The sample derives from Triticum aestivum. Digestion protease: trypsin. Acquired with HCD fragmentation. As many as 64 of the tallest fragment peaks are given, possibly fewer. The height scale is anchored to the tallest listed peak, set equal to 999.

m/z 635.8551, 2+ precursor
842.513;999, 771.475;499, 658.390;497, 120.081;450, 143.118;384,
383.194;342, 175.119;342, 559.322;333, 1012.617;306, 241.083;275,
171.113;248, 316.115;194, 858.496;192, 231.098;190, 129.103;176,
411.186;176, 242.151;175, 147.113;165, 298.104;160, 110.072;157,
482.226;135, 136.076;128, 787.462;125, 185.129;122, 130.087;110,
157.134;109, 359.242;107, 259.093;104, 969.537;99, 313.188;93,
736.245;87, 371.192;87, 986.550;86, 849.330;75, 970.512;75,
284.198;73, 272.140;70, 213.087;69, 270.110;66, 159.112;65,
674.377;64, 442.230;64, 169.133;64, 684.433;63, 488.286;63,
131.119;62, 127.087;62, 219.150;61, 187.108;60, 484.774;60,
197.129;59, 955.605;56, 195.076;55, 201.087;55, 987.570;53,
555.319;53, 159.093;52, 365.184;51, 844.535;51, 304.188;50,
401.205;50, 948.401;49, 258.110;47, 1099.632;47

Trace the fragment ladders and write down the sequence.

The precursor ion (m/z 635.8551, charge 2+) has a neutral mass of 1269.696 Da.

y fragments, read from the C-terminus, starting with one water and one proton (19.018):
y1 175.119: +156.101 = R
y3 359.242: +184.123 = possibly A + L/I (order not shown)
y4 488.286: +129.044 = E
y5 559.322: +71.036 = A
y6 658.390: +99.068 = V
y7 771.475: +113.085 = L/I
y8 842.513: +71.038 = A
y9 955.605: +113.092 = L/I
y10 1012.617: +57.012 = G
Subtract the last y ion from the whole peptide (MH+): 258.09 = perhaps E + E

Reading from the N-terminal end, the b series starts at a proton (1.007):
b2 259.093: +258.086 = perhaps E + E
b3 316.115: +57.022 = G

From these steps alone: <gap 258.086>GLALVAE<gap 184.123>R. Read L as L or I.

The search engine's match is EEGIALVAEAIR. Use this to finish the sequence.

The gap of 258.086 is EE, calculated 258.085.
The gap of 184.123 is AI, calculated 184.121.
Whole peptide: calculated 1269.693 Da, measured 1269.696.

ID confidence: secure
Peak labels: {"y1": 175.12, "y3": 359.24, "y4": 488.29, "y5": 559.32, "y6": 658.39, "y7": 771.48, "y8": 842.51, "y9": 955.61, "y10": 1012.62, "b2": 259.09, "b3": 316.12, "b2-H2O": 241.08, "b3-H2O": 298.10, "b4-H2O": 411.19, "b5-H2O": 482.23, "a2": 231.10, "internal-GI-CO": 143.12, "internal-IA-CO": 157.13, "internal-GI": 171.11, "internal-IA": 185.13, "internal-AE": 201.09, "internal-GIA": 242.15, "internal-ALV": 284.20, "internal-EGIA": 371.19}